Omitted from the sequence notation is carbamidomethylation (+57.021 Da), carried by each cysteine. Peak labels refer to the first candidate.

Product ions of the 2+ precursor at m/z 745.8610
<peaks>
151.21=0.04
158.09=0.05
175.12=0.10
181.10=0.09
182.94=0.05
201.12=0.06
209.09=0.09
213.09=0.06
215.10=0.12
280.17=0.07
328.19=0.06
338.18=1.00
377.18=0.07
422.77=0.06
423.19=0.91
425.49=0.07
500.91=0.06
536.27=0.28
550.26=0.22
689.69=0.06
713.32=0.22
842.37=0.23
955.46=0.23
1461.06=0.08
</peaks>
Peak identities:
158.09,y1-NH3+
175.12,y1+
181.10,a2+
209.09,b2+
213.09,PD internal
215.10,VD internal
280.17,a3+
328.19,VDL internal
338.18,y2+
423.19,b4+
536.27,b5+
550.26,y4+
713.32,y5+
842.37,y6+
955.46,y7+
Assignment: (pyro)-QPVDLLEYPDYR (prob. 99%)
Modifications: cyclisation to pyroglutamate on the N-terminus; Formula: C69H99N15O22; Precursor error: -1.0 ppm; Species: Homo sapiens; Order not fixed by the main ion series: Q1-P2, V3-D4, P9-D10

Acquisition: The sample was obtained from Homo sapiens. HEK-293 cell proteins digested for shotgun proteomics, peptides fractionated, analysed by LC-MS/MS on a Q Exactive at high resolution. Recorded for this sample: strain: HEK-293; material: cells; method: Q Exactive shotgun LC-MS/MS. Digestion protease: trypsin. The peptide ions were fragmented by HCD.